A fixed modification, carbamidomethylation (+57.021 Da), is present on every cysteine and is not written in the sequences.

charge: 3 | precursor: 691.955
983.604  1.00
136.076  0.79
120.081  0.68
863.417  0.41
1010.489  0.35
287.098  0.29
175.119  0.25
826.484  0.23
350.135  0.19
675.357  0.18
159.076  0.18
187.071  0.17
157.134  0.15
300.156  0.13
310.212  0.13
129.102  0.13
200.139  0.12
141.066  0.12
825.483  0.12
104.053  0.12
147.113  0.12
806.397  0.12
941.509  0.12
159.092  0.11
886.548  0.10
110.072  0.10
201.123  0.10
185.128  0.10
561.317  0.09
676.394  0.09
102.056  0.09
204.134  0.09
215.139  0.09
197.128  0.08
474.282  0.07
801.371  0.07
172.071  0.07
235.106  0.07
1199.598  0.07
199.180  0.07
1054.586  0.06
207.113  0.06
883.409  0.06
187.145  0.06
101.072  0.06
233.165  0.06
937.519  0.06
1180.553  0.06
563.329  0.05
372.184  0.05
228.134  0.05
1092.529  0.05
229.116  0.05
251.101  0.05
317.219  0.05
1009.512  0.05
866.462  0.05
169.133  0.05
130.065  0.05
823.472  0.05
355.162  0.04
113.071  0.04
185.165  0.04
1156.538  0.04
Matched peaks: 175.12 (y1) | 474.28 (y3) | 561.32 (y4) | 675.36 (y5) | 806.40 (y6) | 863.42 (y7) | 1010.49 (y8) | 187.07 (b2) | 350.14 (b3) | 1180.55 (y10-CH4SO) | 159.08 (a2) | 207.11 (int(YA-CO)) | 235.11 (int(YA)) | 102.06 (Imm-E) | 104.05 (Imm-M) | 120.08 (Imm-F) | 136.08 (Imm-Y) | 159.09 (Imm-W)
Candidate: GEYADYMSM(ox)FGMNSWIR
Est. probability: 50%
Competing matches: GEYADYM(ox)SMFGMNSWIR (confidence 50%)
Protein: Crystallin gamma EM2-8 (crygm2d8, Q6DGX6); Residues: 62-78; Organism: Danio rerio

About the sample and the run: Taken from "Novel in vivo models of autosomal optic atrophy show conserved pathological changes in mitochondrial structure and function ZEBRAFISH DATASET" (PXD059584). organism=Danio rerio. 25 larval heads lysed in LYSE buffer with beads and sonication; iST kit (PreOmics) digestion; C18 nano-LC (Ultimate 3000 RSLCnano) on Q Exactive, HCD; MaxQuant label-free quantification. Conditions of this sample: material: larval heads. Proteolysis: trypsin. The experiment used Q Exactive as its mass spectrometer. These are deconvoluted peaks, so an ion of higher charge, the precursor included, can appear at its 1+ m/z.